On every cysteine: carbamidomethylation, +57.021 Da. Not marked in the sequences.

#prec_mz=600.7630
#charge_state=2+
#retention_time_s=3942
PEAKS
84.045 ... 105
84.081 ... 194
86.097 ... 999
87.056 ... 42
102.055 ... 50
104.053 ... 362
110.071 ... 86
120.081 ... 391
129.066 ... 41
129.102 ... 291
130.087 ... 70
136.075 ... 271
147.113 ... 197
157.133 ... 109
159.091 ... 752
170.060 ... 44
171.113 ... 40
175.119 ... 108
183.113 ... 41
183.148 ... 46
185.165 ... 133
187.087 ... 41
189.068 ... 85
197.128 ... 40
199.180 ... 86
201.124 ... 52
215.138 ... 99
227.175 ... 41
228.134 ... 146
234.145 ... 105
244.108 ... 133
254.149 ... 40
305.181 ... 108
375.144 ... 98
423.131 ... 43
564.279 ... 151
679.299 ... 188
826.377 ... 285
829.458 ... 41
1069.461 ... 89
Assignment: MGWFDCVASK - high, 99%
Formula: C53H77N13O15S2
Calculated mass: 1199.5104 Da
Precursor mass error: +0.9 ppm
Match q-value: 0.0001
Peak labels:
- 147.113: y1
- 234.145: y2
- 305.181: y3
- 564.279: y5
- 679.299: y6
- 826.377: y7
- 1069.461: y9
- 189.068: b2
- 375.144: b3
- 129.102: y1-H2O
- 130.087: y1-NH3
- 171.113: internal VA
- 244.108: internal GW
- 423.131: internal FDC
- 84.081: imm(K-NH3)
- 104.053: imm(M)
- 120.081: imm(F)
- 159.091: imm(W)

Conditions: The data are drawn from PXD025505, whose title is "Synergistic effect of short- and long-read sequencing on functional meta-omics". The study compares short-read, long-read and hybrid metagenomic assemblies for gene and protein prediction. For one human fecal sample from a healthy volunteer, metatranscriptomic and metaproteomic data were used to check the metagenome-based protein predictions. The single metaproteomic run is searched against the predicted protein databases. The sample was digested using trypsin. Spectra were acquired on Q Exactive HF.